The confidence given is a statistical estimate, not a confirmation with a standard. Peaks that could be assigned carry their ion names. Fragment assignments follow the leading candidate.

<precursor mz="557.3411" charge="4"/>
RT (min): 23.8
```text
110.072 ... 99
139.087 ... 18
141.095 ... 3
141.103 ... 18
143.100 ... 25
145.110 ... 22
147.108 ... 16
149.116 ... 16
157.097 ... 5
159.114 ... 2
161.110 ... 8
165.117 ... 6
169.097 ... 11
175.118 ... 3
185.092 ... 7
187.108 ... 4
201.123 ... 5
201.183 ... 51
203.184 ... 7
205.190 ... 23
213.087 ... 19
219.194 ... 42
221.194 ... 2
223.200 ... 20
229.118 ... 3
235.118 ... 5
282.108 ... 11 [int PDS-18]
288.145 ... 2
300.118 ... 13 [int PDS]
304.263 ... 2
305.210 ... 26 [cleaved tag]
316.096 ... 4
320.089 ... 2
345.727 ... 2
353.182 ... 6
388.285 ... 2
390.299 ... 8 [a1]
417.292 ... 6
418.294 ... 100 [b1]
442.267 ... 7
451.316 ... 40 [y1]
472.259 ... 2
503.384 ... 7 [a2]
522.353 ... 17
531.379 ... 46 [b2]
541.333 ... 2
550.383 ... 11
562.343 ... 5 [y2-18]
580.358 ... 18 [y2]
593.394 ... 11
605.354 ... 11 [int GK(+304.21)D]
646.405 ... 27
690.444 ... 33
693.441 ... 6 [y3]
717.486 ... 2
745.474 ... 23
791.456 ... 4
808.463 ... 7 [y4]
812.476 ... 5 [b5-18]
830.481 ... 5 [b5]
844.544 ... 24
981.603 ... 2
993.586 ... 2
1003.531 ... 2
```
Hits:
- (+304.21)-LIPDSVGK(+304.21)DIEK(+304.21) [0.99]
Modifications: an iTRAQ 8-plex tag on the N-terminus, an iTRAQ 8-plex tag on K8 and an iTRAQ 8-plex tag on K12 | Calculated monoisotopic mass: 2225.3399 Da | Mass error: -2.1 ppm | Share of listed intensity explained: 32% | Bond coverage: 7 of 11 | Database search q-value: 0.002 | Observed mass: 2225.335 Da

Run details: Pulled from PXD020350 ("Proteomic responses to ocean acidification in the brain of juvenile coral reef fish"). Source organism: Acanthochromis polyacanthus. Sample conditions: material: whole brain; time: juvenile, 5 weeks old; extract: protein, tryptic peptides, SCX fractionated; mixed channels: control and elevated CO2 (short-term, long-term, inter-generational) for sensitive and tolerant parental phenotypes. Digestion: trypsin. MS instrument: Q Exactive HF.